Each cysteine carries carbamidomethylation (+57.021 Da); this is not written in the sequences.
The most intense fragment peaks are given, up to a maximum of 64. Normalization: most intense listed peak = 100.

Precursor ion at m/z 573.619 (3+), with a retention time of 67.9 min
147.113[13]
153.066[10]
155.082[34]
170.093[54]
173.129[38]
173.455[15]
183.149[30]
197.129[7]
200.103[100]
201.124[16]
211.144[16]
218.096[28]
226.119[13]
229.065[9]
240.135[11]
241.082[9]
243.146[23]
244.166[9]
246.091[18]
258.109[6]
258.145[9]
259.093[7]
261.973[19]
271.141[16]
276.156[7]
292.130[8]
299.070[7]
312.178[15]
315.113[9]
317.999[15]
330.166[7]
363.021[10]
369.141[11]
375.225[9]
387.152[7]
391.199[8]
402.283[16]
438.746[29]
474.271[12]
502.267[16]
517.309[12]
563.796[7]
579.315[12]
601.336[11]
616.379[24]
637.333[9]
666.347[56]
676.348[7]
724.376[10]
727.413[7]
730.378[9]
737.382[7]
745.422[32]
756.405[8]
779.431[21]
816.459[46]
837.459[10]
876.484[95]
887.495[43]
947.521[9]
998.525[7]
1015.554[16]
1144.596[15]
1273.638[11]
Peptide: NMSIEEQAAEVDRVK (prob. 99%)
Modified residues: none | Molecular formula: C70H119N21O27S | Theoretical neutral mass: 1717.8305 Da | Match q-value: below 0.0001 | Protein: Inosine-5'-monophosphate dehydrogenase (guaB, D5RBF8) | Taxon: Fusobacterium nucleatum | Precursor neutral mass: 1717.835 Da | Residues the ladder does not order: N1-M2, S3-I4, R13-V14
Annotated peaks: 147.113 -> y1, 218.096 -> a2, 229.065 -> b2-NH3, 246.091 -> b2, 315.113 -> b3-H2O, 330.166 -> int. SIE, 369.141 -> int. EEQ-H2O, 387.152 -> int. EEQ, 402.283 -> y3, 517.309 -> y4, 563.796 -> y10-H2O++, 616.379 -> y5, 727.413 -> y6-H2O, 737.382 -> y13++, 745.422 -> y6, 816.459 -> y7, 887.495 -> y8, 998.525 -> y9-NH3, 1015.554 -> y9, 1144.596 -> y10, 1273.638 -> y11
Further peaks fit a co-eluting peptide: AGAAPISGFVEK (2+, m/z 573.81): 200.103 -> b3, 271.141 -> b4, 276.156 -> y2, 375.225 -> y3, 579.315 -> y5, 666.347 -> y6, 779.431 -> y7, 876.484 -> y8, 947.521 -> y9

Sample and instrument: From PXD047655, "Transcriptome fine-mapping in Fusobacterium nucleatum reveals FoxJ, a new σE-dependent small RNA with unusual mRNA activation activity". This one is from Fusobacterium nucleatum subsp. nucleatum ATCC 23726. Conditions of this sample: strain: ATCC 23726; material: cells; genome: NZ_CP028109.1. Protein cleavage by trypsin. Instrument used: Orbitrap Fusion. Fragmentation used: HCD.